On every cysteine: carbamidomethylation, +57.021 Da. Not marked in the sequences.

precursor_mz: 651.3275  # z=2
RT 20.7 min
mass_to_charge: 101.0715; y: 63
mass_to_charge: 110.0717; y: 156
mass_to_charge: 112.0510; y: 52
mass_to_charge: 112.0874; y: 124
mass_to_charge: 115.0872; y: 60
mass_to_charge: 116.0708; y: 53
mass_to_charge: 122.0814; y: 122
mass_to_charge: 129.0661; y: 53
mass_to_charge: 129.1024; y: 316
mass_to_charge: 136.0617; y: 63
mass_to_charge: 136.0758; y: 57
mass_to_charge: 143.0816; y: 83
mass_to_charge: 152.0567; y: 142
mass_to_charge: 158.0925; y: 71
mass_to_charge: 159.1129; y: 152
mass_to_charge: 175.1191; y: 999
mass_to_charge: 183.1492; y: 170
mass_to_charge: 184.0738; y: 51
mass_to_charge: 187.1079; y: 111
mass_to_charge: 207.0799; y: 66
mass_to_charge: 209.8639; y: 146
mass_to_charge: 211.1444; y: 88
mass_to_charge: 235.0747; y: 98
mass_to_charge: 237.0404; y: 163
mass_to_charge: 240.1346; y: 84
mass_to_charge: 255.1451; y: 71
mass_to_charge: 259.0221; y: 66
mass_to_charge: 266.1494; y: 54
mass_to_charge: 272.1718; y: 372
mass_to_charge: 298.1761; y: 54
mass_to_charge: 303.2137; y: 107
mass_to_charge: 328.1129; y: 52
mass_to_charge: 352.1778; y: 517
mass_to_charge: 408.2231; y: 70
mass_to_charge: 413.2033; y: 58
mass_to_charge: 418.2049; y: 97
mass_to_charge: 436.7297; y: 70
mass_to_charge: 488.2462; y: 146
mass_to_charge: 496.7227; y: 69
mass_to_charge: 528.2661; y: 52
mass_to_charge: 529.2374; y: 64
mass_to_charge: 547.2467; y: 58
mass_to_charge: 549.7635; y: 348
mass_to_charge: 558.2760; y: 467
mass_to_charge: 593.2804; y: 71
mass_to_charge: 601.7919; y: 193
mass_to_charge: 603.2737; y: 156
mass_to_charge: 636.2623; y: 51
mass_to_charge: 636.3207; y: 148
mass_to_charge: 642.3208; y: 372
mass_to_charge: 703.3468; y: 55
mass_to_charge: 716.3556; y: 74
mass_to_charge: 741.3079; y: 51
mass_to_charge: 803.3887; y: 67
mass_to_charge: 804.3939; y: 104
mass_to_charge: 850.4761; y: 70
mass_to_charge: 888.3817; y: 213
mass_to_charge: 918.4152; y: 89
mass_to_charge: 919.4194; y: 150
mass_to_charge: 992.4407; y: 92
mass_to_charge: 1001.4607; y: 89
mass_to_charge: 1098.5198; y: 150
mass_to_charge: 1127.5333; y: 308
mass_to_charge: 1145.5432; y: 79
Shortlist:
  VSPLSDREQDR	0.99
Calculated monoisotopic mass: 1300.6371 Da
Backbone bonds with an ion: 6 of 10
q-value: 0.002
Neutral mass: 1300.640 Da
Fragment ions: [(175.1191, "y1"), (418.2049, "y3"), (547.2467, "y4"), (703.3468, "y5"), (352.1778, "y5²⁺"), (558.2760, "y9²⁺"), (601.7919, "y10²⁺"), (187.1079, "b2"), (1127.5333, "b10"), (158.0925, "y1-NH3"), (529.2374, "y4-H2O"), (888.3817, "y7-NH3"), (1001.4607, "y8-NH3"), (1098.5198, "y9-NH3"), (549.7635, "y9-NH3²⁺"), (593.2804, "y10-NH3²⁺"), (266.1494, "b3-H2O"), (159.1129, "a2"), (642.3208, "precursor-H2O²⁺"), (183.1492, "int PL-CO"), (211.1444, "int PL"), (298.1761, "int SPL"), (413.2033, "int PLSD"), (101.0715, "Q immonium"), (112.0874, "R-NH3 immonium")]
Probable second peptide in the scan: M(ox)SM(ox)DSIDSEPR (2+), giving b2 235.0747, y2 272.1718, y4 488.2462, y5 603.2737, y6 716.3556, y7 803.3887, y8 918.4152

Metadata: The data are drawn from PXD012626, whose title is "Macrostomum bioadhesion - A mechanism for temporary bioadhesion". This one is from Macrostomum lignano. Experimental condition: strain: DV1. Peptides were generated by digestion with trypsin. Instrument: Q Exactive; fragmentation: HCD.